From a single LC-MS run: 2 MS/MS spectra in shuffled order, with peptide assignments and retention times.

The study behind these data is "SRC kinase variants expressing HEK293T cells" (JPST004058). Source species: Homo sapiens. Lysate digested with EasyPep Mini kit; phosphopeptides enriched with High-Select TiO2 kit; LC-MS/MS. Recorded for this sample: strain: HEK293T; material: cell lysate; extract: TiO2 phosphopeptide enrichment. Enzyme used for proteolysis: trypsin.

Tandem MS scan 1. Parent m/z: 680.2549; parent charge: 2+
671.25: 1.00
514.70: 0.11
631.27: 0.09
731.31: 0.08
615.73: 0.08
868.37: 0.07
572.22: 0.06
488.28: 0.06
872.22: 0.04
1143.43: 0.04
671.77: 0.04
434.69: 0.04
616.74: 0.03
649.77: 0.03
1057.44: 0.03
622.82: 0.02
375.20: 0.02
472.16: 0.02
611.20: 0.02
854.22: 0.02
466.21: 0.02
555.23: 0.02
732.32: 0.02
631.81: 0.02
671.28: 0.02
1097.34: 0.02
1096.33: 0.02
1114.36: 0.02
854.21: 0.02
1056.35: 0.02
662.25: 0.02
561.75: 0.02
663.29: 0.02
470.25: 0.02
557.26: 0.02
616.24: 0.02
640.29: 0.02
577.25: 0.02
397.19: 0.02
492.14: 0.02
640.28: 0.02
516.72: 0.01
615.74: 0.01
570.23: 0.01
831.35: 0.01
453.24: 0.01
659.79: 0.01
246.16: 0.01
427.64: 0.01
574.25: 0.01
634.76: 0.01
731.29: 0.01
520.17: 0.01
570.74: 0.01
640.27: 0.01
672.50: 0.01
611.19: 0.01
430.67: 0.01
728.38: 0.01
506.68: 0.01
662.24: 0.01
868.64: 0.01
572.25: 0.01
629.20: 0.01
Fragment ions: {"246.16": "y2 +AR", "375.20": "y3 +E", "488.28": "y4 +L", "731.31": "y5 +Y(+79.97)", "868.37": "y6 +H", "434.69": "y6++", "514.70": "y7++ +C(+57.02)", "1143.43": "y8 +D", "572.22": "y8++", "615.73": "y9++ +S", "492.14": "b4", "629.20": "b5 +H", "872.22": "b6 +Y(+79.97)", "1114.36": "b8 +LE", "611.19": "b5-H2O", "854.22": "b6-H2O", "1096.33": "b8-H2O", "631.27": "parent-H3PO4++", "671.25": "parent-H2O++", "1097.34": "b8-H2O M+1"}
ID: ESDC(+57.02)HY(+79.97)LEAR [very high]
Eluted at 17.5 min

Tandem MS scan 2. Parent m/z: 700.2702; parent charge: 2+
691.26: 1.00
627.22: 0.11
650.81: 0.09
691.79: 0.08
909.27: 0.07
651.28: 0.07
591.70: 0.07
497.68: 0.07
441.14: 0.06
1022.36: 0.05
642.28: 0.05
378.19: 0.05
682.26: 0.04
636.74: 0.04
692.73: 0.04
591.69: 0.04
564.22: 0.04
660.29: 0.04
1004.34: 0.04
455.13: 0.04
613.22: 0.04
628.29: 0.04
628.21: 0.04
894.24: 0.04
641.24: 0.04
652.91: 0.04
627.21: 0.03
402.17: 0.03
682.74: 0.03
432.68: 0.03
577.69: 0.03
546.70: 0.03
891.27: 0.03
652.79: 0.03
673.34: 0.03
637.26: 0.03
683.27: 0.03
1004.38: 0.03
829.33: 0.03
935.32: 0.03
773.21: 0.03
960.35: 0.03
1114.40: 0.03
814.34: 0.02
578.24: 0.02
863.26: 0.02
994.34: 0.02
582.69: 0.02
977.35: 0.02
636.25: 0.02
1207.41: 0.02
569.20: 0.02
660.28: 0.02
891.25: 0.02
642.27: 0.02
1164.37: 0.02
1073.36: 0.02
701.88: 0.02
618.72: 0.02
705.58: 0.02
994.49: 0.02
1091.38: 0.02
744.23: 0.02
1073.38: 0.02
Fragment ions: {"378.19": "y3 +C(+57.02)AK", "1114.40": "y7", "909.27": "b5", "455.13": "b5++", "1022.36": "b6 +I", "591.70": "b7++ +C(+57.02)", "627.22": "b8++ +A", "891.25": "b5-H2O", "1004.34": "b6-H2O", "1164.37": "b7-H2O", "582.69": "b7-H2O++", "651.28": "parent-H3PO4++", "691.26": "parent-H2O++"}
ID: ERY(+79.97)Y(+79.97)HIC(+57.02)AK [high]
Eluted at 13.2 min